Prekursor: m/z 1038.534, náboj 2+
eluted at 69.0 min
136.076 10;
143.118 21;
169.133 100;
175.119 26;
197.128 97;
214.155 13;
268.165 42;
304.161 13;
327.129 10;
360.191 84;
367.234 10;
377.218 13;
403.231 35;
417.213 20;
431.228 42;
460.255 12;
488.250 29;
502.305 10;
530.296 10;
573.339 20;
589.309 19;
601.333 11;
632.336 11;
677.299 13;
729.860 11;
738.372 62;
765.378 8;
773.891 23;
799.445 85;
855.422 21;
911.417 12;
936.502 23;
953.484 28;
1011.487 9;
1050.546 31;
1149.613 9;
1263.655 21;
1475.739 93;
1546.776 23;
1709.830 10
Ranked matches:
#1 GIPVYAPDNVNHPLWVER	0.99
Modified residues: none | Molecular formula: C96H142N26O26 | Bond coverage: 14 of 17 | Measured neutral mass: 2075.053 Da | Stretches of unproven order: G1-I2, P7-D8, P13-L14
Peak annotations:
136.076 10 [immonium Y];
143.118 21 [a2+];
169.133 100 [internal PV-CO];
175.119 26 [y1+];
197.128 97 [internal PV];
214.155 13 [?];
268.165 42 [b3+];
304.161 13 [y2+];
327.129 10 [internal PDN];
360.191 84 [internal PVY];
367.234 10 [b4+];
377.218 13 [?];
403.231 35 [y3+];
417.213 20 [?];
431.228 42 [internal PVYA];
460.255 12 [?];
488.250 29 [?];
502.305 10 [a5+];
530.296 10 [b5+];
573.339 20 [a6+];
589.309 19 [y4+];
601.333 11 [b6+];
632.336 11 [y10++];
677.299 13 [internal PDNVNH];
729.860 11 [y12-NH3++];
738.372 62 [y12++];
765.378 8 [y13-NH3++];
773.891 23 [y13++];
799.445 85 [y6+];
855.422 21 [y14++];
911.417 12 [?];
936.502 23 [y7+];
953.484 28 [y16++];
1011.487 9 [?];
1050.546 31 [y8+];
1149.613 9 [y9+];
1263.655 21 [y10+];
1475.739 93 [y12+];
1546.776 23 [y13+];
1709.830 10 [y14+]

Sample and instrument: The proteins underwent trypsin digestion. Spectra were acquired by HCD fragmentation; the instrument was Q Exactive HF.